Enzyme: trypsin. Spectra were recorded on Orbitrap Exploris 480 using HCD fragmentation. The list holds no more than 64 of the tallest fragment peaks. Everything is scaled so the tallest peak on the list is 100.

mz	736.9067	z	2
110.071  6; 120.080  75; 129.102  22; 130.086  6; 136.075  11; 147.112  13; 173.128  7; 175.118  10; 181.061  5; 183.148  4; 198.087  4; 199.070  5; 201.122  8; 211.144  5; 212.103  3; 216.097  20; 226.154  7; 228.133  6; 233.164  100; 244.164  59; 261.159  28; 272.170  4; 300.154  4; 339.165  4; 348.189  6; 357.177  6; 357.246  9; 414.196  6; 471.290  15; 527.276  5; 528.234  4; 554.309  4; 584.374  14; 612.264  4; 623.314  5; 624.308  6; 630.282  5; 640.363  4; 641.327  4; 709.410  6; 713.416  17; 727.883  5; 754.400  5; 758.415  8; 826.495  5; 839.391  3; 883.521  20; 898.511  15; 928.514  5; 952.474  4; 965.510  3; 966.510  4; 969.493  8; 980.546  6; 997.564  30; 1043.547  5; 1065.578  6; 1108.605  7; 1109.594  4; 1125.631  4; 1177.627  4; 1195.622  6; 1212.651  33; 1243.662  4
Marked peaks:
147.112	y1 +K
244.164	y2 +P
357.246	y3 +L
471.290	y4 +N
584.374	y5 +I
713.416	y6 +E
826.495	y7 +L
883.521	y8 +G
997.564	y9 +N
1212.651	y11 +SQ
261.159	b2 +FI
348.189	b3 +S
129.102	y1-18
130.086	y1-17
226.154	y2-18
554.309	y10-18^2+
1195.622	y11-17
630.282	b6-17
233.164	a2
173.128	IS-28 internal
183.148	LP-28 internal
198.087	SQ-18 internal
201.122	IS internal
211.144	LP internal
216.097	SQ internal
228.133	IN internal
300.154	GLE internal
339.165	EIN-18 internal
357.177	EIN internal
414.196	NGLE internal
120.080	immonium F
Potential peptides:
1. FISQNGLEINLPK, probability 0.99
Mods: none | Formula: C67H109N17O20 | Theoretical neutral mass: 1471.8035 Da | Explained intensity: 75% | Cleavages seen: 11 of 12 | Order not shown by the fragments: F1-I2